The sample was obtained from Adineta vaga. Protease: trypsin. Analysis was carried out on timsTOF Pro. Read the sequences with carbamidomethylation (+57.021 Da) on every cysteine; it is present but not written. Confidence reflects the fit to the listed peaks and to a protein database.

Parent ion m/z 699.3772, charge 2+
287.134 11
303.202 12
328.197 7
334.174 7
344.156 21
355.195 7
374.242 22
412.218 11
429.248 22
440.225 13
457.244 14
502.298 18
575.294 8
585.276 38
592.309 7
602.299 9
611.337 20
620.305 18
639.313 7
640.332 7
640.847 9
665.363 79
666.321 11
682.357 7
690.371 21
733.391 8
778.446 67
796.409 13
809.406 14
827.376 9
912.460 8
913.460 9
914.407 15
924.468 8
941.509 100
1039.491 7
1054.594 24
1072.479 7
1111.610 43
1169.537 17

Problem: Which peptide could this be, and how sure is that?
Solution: TGQGLYIYQAGVK
Probability: 99%

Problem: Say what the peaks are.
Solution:
287.134 → b3
303.202 → y3
334.174 → int. GLY
344.156 → b4
374.242 → y4
429.248 → a5
457.244 → b5
502.298 → y5
592.309 → a6
602.299 → b6-H2O
620.305 → b6
640.332 → y12-NH3++
665.363 → y6
690.371 → parent-H2O++
733.391 → b7
778.446 → y7
941.509 → y8
1054.594 → y9
1111.610 → y10

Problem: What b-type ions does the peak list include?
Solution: b3, b4, b5, b6 and b7.

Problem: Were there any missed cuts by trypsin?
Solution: No missed cleavages.

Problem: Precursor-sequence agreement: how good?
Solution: The calculated m/z comes out at 699.3748, for an error of +3.4 ppm.